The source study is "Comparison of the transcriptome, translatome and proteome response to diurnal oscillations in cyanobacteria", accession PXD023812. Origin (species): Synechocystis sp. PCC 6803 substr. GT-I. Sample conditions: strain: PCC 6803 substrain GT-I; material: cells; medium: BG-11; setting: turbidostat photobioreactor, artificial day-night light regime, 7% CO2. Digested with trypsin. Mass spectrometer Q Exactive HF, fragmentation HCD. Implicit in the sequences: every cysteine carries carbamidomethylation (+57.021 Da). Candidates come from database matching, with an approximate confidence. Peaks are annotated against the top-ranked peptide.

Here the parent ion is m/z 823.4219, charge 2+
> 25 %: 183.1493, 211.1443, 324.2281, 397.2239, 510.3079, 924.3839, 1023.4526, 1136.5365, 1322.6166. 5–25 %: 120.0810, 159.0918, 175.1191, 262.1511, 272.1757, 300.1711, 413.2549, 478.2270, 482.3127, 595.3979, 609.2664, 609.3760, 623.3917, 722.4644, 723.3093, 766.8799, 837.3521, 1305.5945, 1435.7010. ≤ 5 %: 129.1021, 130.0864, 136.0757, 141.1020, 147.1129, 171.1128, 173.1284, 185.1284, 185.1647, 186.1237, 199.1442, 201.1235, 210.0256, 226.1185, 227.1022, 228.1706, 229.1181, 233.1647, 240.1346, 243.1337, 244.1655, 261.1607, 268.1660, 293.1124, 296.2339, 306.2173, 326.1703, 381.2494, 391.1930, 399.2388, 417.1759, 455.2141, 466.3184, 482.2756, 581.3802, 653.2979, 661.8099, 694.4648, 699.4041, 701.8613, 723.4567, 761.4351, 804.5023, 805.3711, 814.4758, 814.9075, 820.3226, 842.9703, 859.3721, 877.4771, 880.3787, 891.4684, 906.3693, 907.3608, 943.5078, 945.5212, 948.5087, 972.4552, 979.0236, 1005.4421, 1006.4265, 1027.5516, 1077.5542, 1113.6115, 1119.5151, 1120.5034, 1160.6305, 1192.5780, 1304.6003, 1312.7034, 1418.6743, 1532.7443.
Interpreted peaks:
y1	175.1191
y2	262.1511
y3	391.1930
y4	478.2270
y5	609.2664
y6	723.3093
y7	837.3521
y8	924.3839
y9	1023.4526
y10	1136.5365
y11	1322.6166
y11++	661.8099
y12	1435.7010
y13	1532.7443
y13++	766.8799
b2	211.1443
b3	324.2281
b4	510.3079
b5	623.3917
b6	722.4644
y7-NH3	820.3226
y8-H2O	906.3693
y8-NH3	907.3608
y9-H2O	1005.4421
y9-NH3	1006.4265
y10-NH3	1119.5151
y11-H2O	1304.6003
y11-NH3	1305.5945
y11-NH3++	653.2979
y12-NH3	1418.6743
b3-H2O	306.2173
a2	183.1493
a3	296.2339
a4	482.3127
a5	595.3979
a6	694.4648
p-NH3++	814.9075
int IW-CO	272.1757
int IW	300.1711
int PIW	397.2239
int WLV	399.2388
int IWL	413.2549
int PIWLV	609.3760
imm. W	159.0918
Proposed peptide: LPIWLVSNNMSESR (99%)
Mods: none | Molecular formula: C72H116N20O22S | Monoisotopic mass: 1644.8294 Da | Precursor error: -0.1 ppm | Intensity explained: 88% | Cleavages seen: 13 of 13 | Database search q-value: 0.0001 | Protein: Slr0362 protein (slr0362, Q55579) | Position in protein: 74-87 | Protein's organism: Synechocystis sp. | Measured neutral mass: 1644.829 Da | Residues the ladder does not order: none